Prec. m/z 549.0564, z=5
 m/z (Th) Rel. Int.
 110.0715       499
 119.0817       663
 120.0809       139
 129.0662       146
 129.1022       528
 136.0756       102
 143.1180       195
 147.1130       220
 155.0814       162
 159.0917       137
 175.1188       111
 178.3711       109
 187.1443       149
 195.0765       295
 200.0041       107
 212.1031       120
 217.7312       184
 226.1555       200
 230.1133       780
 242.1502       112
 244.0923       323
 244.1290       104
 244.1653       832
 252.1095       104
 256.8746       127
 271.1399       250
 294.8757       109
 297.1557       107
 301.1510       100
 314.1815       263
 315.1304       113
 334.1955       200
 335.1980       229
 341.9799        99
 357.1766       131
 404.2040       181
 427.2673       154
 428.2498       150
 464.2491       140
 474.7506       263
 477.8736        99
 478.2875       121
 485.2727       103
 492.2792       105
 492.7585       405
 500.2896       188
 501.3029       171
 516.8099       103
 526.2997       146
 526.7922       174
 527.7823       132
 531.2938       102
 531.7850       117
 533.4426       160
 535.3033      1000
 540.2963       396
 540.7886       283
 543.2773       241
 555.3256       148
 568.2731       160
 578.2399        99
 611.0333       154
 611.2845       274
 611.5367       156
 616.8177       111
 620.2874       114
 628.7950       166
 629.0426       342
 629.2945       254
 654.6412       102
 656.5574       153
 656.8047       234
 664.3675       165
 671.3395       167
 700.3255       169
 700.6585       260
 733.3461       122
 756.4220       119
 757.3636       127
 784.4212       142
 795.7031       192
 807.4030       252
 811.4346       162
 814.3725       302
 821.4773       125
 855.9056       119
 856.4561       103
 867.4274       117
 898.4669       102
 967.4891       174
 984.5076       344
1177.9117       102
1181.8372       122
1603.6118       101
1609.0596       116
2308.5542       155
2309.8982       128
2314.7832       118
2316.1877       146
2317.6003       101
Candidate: TQAGDAVHNHGDTQHSHHFYSGLPK (prob. 99%)
Modified residues: none
Formula: C118H169N39O38
Residues the ladder does not order: T1-Q2, G4-A6, N9-H10, G11-S16, S21-L23
Peaks accounted for: {"110.0715": "H immonium", "120.0809": "F immonium", "129.1022": "y1-H2O", "136.0756": "Y immonium", "147.1130": "y1", "212.1031": "b2-H2O", "226.1555": "y2-H2O", "230.1133": "b2", "242.1502": "y5-H2O++", "244.0923": "internal AGD", "244.1653": "y2", "301.1510": "b3", "315.1304": "internal AGDA", "474.7506": "y8++", "501.3029": "y5", "543.2773": "y9++", "654.6412": "y17+++", "664.3675": "y6", "700.3255": "y18+++", "700.6585": "y18+++ isotope", "733.3461": "y19+++", "811.4346": "y7", "814.3725": "y22+++", "855.9056": "y15++"}

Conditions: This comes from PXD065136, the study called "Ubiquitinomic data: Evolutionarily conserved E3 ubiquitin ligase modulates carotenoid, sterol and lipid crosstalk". The sample is from Phaffia rhodozyma. Recorded for this sample: strain: CBS 6938; material: cells; time: 12 h culture; extract: K-ε-GG ubiquitin remnant peptide enrichment. The peptides result from digestion with trypsin. Instrument: Q Exactive HF-X; fragmentation: HCD.